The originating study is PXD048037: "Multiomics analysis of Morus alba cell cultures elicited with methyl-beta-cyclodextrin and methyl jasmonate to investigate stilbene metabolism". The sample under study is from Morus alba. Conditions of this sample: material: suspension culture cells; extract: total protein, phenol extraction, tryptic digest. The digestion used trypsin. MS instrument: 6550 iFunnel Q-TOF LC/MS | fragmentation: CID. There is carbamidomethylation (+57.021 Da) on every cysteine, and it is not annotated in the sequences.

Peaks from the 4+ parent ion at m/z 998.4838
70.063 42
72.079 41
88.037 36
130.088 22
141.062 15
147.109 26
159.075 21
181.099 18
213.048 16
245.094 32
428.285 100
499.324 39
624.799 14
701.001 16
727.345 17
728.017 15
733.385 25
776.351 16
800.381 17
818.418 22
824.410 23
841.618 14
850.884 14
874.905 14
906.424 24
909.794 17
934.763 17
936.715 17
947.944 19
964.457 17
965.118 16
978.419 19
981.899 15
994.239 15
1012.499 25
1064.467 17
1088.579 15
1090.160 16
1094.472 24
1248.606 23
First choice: DAPM(+15.99)FVVGVNEHEYKPELNVVSNASCTTNCLAPLAK - 0.55
Peak identities: 428.29: y4; 499.32: y5; 1088.58: y10; 1248.61: y11; 624.80: y11++; 776.35: b7; 824.41: b22+++; 130.09: y1-NH3; 906.42: b16-H2O++; 159.08: a2; 994.24: precursor-NH3++++; 245.09: int PM(+15.99); 70.06: immonium P; 72.08: immonium V